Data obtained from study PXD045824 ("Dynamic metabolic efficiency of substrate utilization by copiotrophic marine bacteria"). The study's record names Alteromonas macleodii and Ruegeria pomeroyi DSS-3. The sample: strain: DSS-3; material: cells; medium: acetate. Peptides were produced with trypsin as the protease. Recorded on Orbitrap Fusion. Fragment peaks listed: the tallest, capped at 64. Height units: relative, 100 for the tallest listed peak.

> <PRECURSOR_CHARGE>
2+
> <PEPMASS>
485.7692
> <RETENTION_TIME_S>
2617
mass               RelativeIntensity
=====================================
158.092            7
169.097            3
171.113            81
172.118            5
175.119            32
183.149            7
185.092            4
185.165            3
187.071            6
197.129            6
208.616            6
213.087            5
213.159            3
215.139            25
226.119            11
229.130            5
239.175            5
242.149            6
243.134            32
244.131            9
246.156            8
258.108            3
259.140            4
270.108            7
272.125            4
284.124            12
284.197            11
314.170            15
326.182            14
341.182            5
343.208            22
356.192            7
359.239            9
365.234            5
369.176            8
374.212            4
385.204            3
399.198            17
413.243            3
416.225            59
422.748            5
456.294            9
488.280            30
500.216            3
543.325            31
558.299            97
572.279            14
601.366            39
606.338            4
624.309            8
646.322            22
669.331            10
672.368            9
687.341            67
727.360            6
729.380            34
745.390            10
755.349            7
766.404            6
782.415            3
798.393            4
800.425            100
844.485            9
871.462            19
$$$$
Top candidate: VAAGESLPAR [99%]
Modified residues: none
Molecular formula: C41H71N13O14
Calculated mass: 969.5243 Da
Intensity explained: 35%
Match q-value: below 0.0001
Source protein: Methylcrotonyl-CoA carboxylase, alpha subunit (mccA, Q5LPR0)
Observed mass: 969.524 Da
Order taken from the database: none
Annotated peaks:
mz,ion
175.119,y1 +R
246.156,y2 +A
343.208,y3 +P
456.294,y4 +L
543.325,y5 +S
672.368,y6 +E
800.425,y8 +AG
871.462,y9 +A
171.113,b2 +VA
242.149,b3 +A
158.092,y1-NH3
229.130,y2-NH3
326.182,y3-NH3
356.192,y7-H2O++
782.415,y8-H2O
258.108,int. AGE
172.118,b2 M+1
Probable second peptide in the scan: AVLEAAPSGR [z=2] - b3 284.197, y4 416.225, y6 558.299, y7 687.341